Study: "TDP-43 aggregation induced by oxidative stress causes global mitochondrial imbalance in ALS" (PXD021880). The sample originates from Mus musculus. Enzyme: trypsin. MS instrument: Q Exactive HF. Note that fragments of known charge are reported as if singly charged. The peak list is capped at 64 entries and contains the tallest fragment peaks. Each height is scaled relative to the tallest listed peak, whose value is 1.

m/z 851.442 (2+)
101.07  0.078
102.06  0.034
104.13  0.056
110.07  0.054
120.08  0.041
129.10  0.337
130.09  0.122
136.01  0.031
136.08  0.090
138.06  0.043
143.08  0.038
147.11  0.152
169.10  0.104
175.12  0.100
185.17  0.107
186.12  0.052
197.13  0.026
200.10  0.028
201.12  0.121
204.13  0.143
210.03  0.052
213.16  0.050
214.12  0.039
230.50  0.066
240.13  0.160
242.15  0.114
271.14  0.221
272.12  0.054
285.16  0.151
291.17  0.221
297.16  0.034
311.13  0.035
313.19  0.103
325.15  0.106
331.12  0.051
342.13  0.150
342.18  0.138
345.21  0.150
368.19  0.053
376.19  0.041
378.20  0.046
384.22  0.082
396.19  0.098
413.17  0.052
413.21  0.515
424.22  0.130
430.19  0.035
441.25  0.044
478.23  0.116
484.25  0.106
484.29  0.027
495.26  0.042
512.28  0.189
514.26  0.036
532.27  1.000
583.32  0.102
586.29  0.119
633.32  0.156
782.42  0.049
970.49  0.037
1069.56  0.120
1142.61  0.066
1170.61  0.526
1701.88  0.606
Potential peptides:
1. [Formyl]-SSQVRPVSTVTPGSSGK (70%)
2. S[Formyl]SQVRPVSTVTPGSSGK (10%)
3. SS[Formyl]QVRPVSTVTPGSSGK (10%)
Organism: Mus musculus
Observed mass: 1700.869 Da
Annotated peaks (top candidate): 147.11 = y1 +K, 204.13 = y2 +G, 291.17 = y3 +S, 378.20 = y4 +S, 532.27 = y6 +PG, 633.32 = y7 +T, 331.12 = b3 +[Formyl]-SSQ, 430.19 = b4 +V, 586.29 = b5 +R, 782.42 = b7 +PV, 970.49 = b9 +ST, 1069.56 = b10 +V, 1170.61 = b11 +T, 129.10 = y1-H2O, 130.09 = y1-NH3, 186.12 = y2-H2O, 514.26 = y6-H2O, 413.17 = b4-NH3, 1142.61 = a11, 1701.88 = precursor, 101.07 = immonium Q